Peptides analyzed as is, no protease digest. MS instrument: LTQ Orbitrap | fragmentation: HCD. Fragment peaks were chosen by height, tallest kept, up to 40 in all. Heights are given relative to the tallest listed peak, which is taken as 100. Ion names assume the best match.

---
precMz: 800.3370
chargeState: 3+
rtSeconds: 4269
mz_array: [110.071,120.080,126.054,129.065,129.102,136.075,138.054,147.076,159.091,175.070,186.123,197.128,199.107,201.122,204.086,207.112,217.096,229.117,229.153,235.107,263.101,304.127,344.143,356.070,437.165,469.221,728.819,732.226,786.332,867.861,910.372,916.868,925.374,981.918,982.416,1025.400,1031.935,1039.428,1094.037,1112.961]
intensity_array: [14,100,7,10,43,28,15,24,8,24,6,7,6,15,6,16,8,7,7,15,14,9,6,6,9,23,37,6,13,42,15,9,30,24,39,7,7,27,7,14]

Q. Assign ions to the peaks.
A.
469.221	y3
910.372	y6
1025.400	y7
728.819	y10^2
786.332	y11^2
867.861	y12^2
925.374	y13^2
981.918	y14^2
1039.428	y15^2
1112.961	y16^2
175.070	b2
437.165	b4
916.868	y13-NH3^2
304.127	b3-H2O
147.076	a2
201.122	int(DL-CO)
207.112	int(SF-CO)
217.096	int(SF-H2O)
229.117	int(DL)
235.107	int(SF)
263.101	int(FD)
344.143	int(DLD)
120.080	Imm-F
136.075	Imm-Y
982.416	y14^2 M+1

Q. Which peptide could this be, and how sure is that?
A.
1) SSFDLDYDFQRDYYDRMY, probability 99%

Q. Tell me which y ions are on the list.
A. y3, y6, y7, y10, y11, y12, y13, y14, y15 and y16.